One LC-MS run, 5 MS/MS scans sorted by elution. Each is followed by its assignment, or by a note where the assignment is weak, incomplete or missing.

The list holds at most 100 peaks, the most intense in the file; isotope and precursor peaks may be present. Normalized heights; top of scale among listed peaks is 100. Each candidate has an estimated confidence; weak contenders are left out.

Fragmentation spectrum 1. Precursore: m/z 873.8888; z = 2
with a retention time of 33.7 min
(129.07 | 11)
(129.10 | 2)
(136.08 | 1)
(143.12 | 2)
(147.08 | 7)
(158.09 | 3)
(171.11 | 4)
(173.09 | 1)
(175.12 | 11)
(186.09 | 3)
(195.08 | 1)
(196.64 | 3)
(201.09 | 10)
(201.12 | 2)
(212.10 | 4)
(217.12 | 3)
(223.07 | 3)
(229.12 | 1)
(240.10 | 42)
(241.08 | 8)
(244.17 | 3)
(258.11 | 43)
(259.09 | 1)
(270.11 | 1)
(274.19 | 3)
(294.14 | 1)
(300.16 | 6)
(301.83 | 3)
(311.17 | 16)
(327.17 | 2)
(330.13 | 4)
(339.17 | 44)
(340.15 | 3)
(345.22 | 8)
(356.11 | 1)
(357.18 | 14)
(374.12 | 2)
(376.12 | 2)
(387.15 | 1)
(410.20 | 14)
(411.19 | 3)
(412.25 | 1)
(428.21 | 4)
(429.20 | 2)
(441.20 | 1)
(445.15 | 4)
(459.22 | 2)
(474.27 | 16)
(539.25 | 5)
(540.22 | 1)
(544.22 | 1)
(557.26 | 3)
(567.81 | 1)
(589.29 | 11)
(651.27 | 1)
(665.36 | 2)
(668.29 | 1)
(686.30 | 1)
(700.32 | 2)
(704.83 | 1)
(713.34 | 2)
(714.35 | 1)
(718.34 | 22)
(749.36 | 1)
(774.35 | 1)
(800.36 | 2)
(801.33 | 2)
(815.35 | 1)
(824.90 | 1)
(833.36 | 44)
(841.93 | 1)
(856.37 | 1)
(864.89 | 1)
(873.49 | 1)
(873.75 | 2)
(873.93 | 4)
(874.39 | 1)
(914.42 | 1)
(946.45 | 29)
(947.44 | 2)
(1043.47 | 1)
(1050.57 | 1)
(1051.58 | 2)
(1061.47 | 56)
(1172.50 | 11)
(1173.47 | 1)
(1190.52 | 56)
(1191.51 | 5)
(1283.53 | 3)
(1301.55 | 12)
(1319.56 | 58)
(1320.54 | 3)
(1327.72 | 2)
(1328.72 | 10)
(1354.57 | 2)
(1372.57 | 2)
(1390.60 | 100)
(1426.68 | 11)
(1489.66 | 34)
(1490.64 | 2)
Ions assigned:
| m/z | ion |
|---|---|
| 175.12 | y1+ |
| 274.19 | y2+ |
| 345.22 | y3+ |
| 474.27 | y4+ |
| 589.29 | y5+ |
| 718.34 | y6+ |
| 833.36 | y7+ |
| 946.45 | y8+ |
| 1061.47 | y9+ |
| 1190.52 | y10+ |
| 1319.56 | y11+ |
| 1390.60 | y12+ |
| 1489.66 | y13+ |
| 258.11 | b2+ |
| 357.18 | b3+ |
| 428.21 | b4+ |
| 557.26 | b5+ |
| 686.30 | b6+ |
| 801.33 | b7+ |
| 914.42 | b8+ |
| 158.09 | y1-NH3+ |
| 700.32 | y6-H2O+ |
| 815.35 | y7-H2O+ |
| 1043.47 | y9-H2O+ |
| 1172.50 | y10-H2O+ |
| 1301.55 | y11-H2O+ |
| 651.27 | y11-H2O++ |
| 800.36 | y14-H2O++ |
| 240.10 | b2-H2O+ |
| 241.08 | b2-NH3+ |
| 339.17 | b3-H2O+ |
| 340.15 | b3-NH3+ |
| 410.20 | b4-H2O+ |
| 411.19 | b4-NH3+ |
| 539.25 | b5-H2O+ |
| 668.29 | b6-H2O+ |
| 143.12 | int. VA-CO |
| 171.11 | int. VA |
| 173.09 | int. AE-CO |
| 201.09 | int. AE |
| 201.12 | int. DI-CO |
| 229.12 | int. DI |
| 259.09 | int. EE |
| 300.16 | int. VAE |
| 330.13 | int. AEE |
| 356.11 | int. EED-H2O |
| 374.12 | int. EED |
| 429.20 | int. VAEE |
| 445.15 | int. AEED |
Peptide candidates:
#1 Q(+0.98)QVAEEDIDEDEAVR (more likely than not)
#2 QQ(+0.98)VAEEDIDEDEAVR (less likely)
These differ only in where the modification sits.

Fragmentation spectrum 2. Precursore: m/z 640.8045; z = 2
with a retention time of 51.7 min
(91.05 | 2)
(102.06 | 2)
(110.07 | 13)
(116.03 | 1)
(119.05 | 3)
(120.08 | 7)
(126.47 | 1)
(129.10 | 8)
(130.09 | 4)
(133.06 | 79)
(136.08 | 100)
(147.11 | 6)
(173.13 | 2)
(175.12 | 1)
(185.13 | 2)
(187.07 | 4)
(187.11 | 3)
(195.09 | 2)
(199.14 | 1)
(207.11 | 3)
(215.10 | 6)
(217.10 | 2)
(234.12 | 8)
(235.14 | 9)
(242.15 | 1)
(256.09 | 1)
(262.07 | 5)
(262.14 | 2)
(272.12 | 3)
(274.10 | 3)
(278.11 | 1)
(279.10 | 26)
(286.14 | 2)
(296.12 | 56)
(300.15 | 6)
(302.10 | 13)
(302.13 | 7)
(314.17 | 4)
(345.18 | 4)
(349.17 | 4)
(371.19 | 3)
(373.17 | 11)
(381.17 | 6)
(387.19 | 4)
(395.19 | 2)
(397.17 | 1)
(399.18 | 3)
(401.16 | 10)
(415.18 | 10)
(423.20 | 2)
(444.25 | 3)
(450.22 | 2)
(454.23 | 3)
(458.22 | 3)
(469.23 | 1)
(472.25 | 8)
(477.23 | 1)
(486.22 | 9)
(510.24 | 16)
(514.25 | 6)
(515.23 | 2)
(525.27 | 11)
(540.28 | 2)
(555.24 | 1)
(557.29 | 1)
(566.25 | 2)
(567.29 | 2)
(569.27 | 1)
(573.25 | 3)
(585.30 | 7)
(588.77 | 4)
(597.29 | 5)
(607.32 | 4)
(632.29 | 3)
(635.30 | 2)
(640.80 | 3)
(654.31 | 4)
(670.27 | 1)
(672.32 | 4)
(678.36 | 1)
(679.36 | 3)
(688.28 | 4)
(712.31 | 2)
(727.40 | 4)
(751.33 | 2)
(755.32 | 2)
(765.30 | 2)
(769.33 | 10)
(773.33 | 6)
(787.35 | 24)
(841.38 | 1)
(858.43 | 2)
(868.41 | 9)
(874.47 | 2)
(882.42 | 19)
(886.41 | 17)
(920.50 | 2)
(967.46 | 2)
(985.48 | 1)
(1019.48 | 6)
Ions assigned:
| m/z | ion |
|---|---|
| 133.06 | y1+ |
| 296.12 | y2+ |
| 395.19 | y3+ |
| 215.10 | b2+ |
| 272.12 | b3+ |
| 514.25 | b5+ |
| 672.32 | b7+ |
| 787.35 | b8+ |
| 886.41 | b9+ |
| 985.48 | b10+ |
| 116.03 | y1-NH3+ |
| 278.11 | y2-H2O+ |
| 279.10 | y2-NH3+ |
| 477.23 | y4-NH3+ |
| 654.31 | b7-H2O+ |
| 769.33 | b8-H2O+ |
| 868.41 | b9-H2O+ |
| 967.46 | b10-H2O+ |
| 187.11 | a2+ |
| 858.43 | a9+ |
| 632.29 | p-NH3++ |
| 640.80 | p++ |
| 185.13 | int. IA |
| 187.07 | int. GE |
| 199.14 | int. VV |
| 256.09 | int. ASD-H2O |
| 274.10 | int. ASD |
| 300.15 | int. GEI |
| 302.10 | int. DGE |
| 302.13 | int. SDV |
| 314.17 | int. EIA |
| 371.19 | int. GEIA |
| 373.17 | int. ASDV |
| 387.19 | int. IASD |
| 415.18 | int. DGEI |
| 102.06 | imm(E) |
| 136.08 | imm(Y) |
Peptide candidates:
#1 VDGEIASDVVYN (almost certain)
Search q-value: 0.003

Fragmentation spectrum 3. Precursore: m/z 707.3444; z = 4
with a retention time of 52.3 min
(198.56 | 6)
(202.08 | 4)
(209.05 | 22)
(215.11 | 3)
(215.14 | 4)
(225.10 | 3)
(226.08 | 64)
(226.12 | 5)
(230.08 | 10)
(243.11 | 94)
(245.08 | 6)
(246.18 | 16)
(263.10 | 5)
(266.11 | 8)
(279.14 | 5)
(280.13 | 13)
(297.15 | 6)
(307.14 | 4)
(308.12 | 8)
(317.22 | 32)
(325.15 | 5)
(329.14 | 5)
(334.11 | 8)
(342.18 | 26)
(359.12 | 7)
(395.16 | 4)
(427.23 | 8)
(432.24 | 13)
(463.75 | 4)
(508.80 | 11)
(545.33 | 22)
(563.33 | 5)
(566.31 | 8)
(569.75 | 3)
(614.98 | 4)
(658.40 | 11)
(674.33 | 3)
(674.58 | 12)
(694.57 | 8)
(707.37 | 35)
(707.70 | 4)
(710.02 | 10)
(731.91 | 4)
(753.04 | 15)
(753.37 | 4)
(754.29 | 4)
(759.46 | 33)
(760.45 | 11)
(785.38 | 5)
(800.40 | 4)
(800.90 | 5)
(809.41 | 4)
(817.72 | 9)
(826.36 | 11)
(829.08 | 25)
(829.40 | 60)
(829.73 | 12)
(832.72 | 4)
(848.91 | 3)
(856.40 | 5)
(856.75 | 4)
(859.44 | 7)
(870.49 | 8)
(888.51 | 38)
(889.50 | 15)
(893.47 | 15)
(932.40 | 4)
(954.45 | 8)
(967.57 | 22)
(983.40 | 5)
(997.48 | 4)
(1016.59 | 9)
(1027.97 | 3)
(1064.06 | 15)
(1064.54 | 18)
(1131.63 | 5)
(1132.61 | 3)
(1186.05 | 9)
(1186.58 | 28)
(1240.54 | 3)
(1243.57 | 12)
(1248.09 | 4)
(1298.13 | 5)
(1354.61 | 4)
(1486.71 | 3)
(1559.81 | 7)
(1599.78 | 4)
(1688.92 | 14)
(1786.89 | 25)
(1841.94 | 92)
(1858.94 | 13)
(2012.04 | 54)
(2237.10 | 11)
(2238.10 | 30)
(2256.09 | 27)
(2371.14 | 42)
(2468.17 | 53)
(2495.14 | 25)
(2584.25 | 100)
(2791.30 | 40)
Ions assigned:
| m/z | ion |
|---|---|
| 246.18 | y2+ |
| 317.22 | y3+ |
| 432.24 | y4+ |
| 545.33 | y5+ |
| 658.40 | y6+ |
| 759.46 | y7+ |
| 888.51 | y8+ |
| 1016.59 | y9+ |
| 508.80 | y9++ |
| 1131.63 | y10+ |
| 566.31 | y10++ |
| 1486.71 | y13+ |
| 1599.78 | y14+ |
| 800.40 | y14++ |
| 1841.94 | y17+ |
| 2012.04 | y19+ |
| 1064.06 | y20++ |
| 2256.09 | y21+ |
| 2371.14 | y22+ |
| 829.08 | y23+++ |
| 2584.25 | y24+ |
| 243.11 | b2+ |
| 342.18 | b3+ |
| 870.49 | y8-H2O+ |
| 2238.10 | y21-H2O+ |
| 2468.17 | y23-NH3+ |
| 225.10 | b2-H2O+ |
| 226.08 | b2-NH3+ |
| 325.15 | b3-NH3+ |
| 215.11 | a2+ |
| 202.08 | int. ND-CO |
| 215.14 | int. TI |
| 230.08 | int. ND |
| 245.08 | int. DE |
| 329.14 | int. VND |
| 359.12 | int. NDE |
| 829.40 | y23+++ M+1 |
Peptide candidates:
#1 NQVNDEDGLGGKID(-18.01)EEDKETILDAVK (more likely than not)
#2 NQVNDEDGLGGKIDE(-18.01)EDKETILDAVK (less likely)
#3 NQVNDEDGLGGKIDEE(-18.01)DKETILDAVK (less likely)
#4 NQVNDED(-18.01)GLGGKIDEEDKETILDAVK (less likely)
These differ only in where the modification sits.

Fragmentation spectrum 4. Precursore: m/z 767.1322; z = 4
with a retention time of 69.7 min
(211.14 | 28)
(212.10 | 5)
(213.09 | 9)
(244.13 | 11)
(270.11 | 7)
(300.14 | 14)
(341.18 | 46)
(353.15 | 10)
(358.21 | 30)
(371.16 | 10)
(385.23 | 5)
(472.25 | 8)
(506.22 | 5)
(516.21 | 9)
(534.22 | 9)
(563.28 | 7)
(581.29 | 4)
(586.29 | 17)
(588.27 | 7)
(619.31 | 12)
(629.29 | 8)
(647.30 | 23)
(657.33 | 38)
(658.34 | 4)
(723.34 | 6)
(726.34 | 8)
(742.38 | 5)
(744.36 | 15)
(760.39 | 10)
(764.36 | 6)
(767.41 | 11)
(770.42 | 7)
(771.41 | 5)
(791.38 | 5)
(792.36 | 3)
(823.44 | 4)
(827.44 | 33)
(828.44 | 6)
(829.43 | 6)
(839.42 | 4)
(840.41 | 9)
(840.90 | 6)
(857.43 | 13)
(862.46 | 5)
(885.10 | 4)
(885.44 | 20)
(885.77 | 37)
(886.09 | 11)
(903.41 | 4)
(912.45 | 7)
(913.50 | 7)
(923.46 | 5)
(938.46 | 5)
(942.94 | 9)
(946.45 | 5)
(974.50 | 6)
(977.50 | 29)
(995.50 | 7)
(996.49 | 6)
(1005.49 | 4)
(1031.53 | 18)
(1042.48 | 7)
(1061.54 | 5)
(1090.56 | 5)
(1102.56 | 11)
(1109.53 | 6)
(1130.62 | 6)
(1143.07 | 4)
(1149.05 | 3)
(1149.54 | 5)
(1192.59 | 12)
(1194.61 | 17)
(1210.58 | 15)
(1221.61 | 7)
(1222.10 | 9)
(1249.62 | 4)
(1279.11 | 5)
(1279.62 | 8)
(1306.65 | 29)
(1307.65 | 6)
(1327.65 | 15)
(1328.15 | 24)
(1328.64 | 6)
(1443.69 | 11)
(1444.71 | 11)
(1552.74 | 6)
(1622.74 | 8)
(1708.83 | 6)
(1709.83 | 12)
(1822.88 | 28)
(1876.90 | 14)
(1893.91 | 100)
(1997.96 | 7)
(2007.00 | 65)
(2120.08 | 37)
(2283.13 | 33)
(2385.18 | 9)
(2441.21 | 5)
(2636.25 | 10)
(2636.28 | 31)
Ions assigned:
| m/z | ion |
|---|---|
| 358.21 | y3+ |
| 472.25 | y4+ |
| 586.29 | y5+ |
| 657.33 | y6+ |
| 770.42 | y7+ |
| 827.44 | y8+ |
| 974.50 | y9+ |
| 1031.53 | y10+ |
| 1102.56 | y11+ |
| 1249.62 | y12+ |
| 1306.65 | y13+ |
| 1443.69 | y14+ |
| 1708.83 | y17+ |
| 1822.88 | y18+ |
| 1893.91 | y19+ |
| 2007.00 | y20+ |
| 2120.08 | y21+ |
| 2283.13 | y22+ |
| 1192.59 | y23++ |
| 2441.21 | y24+ |
| 885.10 | y26+++ |
| 300.14 | b3+ |
| 946.45 | b9+ |
| 244.13 | y2-NH3+ |
| 341.18 | y3-NH3+ |
| 903.41 | y18-NH3++ |
| 1876.90 | y19-NH3+ |
| 995.50 | y20-NH3++ |
| 2636.25 | y26-NH3+ |
| 212.10 | int. NP |
| 213.09 | int. PD |
| 270.11 | int. PDG |
| 371.16 | int. PDGT |
| 534.22 | int. PDGTY |
| 581.29 | int. PLPDGT |
| 647.30 | int. PDGTYL |
| 658.34 | y6+ M+1 |
| 828.44 | y8+ M+1 |
| 1307.65 | y13+ M+1 |
| 1709.83 | y17+ M+1 |
Peptide candidates:
#1 MAPLPDGTYLIANGAHHGFAGFGLANNPNK (almost certain)
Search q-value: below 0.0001

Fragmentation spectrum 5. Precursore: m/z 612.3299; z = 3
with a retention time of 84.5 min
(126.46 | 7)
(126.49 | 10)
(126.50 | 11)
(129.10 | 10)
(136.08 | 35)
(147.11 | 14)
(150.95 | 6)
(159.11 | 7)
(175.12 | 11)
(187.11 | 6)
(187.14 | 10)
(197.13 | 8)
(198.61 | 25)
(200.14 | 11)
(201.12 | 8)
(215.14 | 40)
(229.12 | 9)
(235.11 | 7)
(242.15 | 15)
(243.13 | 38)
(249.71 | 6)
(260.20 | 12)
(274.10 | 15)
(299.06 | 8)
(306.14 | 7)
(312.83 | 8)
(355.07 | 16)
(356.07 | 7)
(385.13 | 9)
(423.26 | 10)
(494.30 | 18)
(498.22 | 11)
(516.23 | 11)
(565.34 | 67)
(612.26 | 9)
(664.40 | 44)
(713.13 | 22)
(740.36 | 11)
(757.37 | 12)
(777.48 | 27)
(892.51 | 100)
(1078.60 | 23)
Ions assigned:
| m/z | ion |
|---|---|
| 147.11 | y1+ |
| 260.20 | y2+ |
| 423.26 | y3+ |
| 494.30 | y4+ |
| 565.34 | y5+ |
| 664.40 | y6+ |
| 777.48 | y7+ |
| 892.51 | y8+ |
| 243.13 | b2+ |
| 516.23 | b5+ |
| 757.37 | b7+ |
| 129.10 | y1-H2O+ |
| 498.22 | b5-H2O+ |
| 215.14 | a2+ |
| 159.11 | int. SV-CO |
| 187.11 | int. SV |
| 201.12 | int. DL-CO |
| 229.12 | int. DL |
| 235.11 | int. AY |
| 242.15 | int. LQ |
| 274.10 | int. Q(+0.98)SG |
| 306.14 | int. AAY |
| 136.08 | imm(Y) |
Peptide candidates:
#1 LQ(+0.98)SGELQSVDLVAAYLK (highly likely)
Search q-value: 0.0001

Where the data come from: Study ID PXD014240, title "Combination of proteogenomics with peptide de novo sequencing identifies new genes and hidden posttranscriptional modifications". The sample under study is from Sordaria macrospora. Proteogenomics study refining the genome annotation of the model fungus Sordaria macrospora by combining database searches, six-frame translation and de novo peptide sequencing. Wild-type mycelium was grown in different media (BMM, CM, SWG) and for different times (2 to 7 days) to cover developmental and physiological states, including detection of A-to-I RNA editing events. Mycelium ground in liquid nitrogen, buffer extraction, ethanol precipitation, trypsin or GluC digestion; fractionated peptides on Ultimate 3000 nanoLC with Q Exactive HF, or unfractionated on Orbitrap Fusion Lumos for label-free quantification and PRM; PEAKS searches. Conditions of this sample: strain: R19027 (wild type); genotype: wild type; genome: PRJNA391581; material: mycelium; time: 7 days; medium: BMM liquid medium; method: trypsin digestion, pH 8. The proteins were cleaved with trypsin.